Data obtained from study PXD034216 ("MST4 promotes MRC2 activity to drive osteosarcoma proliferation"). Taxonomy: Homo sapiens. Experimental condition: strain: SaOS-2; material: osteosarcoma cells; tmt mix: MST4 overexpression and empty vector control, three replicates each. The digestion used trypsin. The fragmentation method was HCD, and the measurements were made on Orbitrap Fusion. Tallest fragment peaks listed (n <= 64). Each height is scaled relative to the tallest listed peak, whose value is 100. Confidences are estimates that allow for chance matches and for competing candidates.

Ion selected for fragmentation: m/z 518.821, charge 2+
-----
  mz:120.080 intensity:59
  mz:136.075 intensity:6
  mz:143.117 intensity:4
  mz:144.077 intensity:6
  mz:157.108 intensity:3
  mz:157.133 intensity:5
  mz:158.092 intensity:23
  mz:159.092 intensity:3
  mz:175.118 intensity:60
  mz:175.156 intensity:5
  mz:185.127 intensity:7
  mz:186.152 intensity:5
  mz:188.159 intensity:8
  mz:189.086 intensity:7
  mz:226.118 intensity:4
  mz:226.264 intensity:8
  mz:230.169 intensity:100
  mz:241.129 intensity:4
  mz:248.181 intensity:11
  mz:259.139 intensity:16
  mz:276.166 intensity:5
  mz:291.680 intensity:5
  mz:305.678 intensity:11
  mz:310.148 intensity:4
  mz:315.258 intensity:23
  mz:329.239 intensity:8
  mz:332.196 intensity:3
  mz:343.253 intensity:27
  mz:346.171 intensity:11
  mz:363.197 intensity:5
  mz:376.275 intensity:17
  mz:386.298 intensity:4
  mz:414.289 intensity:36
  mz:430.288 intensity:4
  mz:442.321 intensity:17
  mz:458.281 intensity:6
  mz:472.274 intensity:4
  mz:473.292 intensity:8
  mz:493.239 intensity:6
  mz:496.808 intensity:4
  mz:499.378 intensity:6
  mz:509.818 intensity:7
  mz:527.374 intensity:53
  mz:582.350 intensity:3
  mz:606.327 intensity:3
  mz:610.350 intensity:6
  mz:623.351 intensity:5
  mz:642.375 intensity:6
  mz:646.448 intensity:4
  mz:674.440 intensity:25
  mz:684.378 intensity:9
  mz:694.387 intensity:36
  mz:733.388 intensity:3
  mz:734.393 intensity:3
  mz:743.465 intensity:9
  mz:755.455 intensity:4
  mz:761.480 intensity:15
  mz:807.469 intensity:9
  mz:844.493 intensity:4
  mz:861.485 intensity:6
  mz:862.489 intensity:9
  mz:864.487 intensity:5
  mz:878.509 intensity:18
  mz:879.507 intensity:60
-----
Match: [TMT6plex]-IALFSTR (near certain, 99%)
Mods: a TMT 6/10/11-plex tag on the N-terminus
Chemical formula: C45[13C]4H82N11[15N]O12
Theoretical neutral mass: 1035.6280 Da
Backbone bonds with an ion: 6 of 6
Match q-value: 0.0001
Organism: Homo sapiens
Precursor neutral mass: 1035.627 Da
Stretches of unproven order: none
Identified fragments: 230.169 intact tag, 175.118 y1, 120.080 F immonium, 527.374 b3, 414.289 b2, 694.387 y6, 343.253 b1, 674.440 b4, 315.258 a1, 158.092 y1-NH3, 259.139 y2-NH3, 761.480 b5, 346.171 y3-NH3, 743.465 b5-H2O, 509.818 precursor-H2O²⁺, 185.127 int. AL, 189.086 int. ST, 499.378 a3, 493.239 y4-NH3, 157.133 int. AL-CO, 623.351 y5, 276.166 y2, 363.197 y3, 646.448 a4, 386.298 a2, 332.196 int. ALF, 606.327 y5-NH3, 157.108 y1-H2O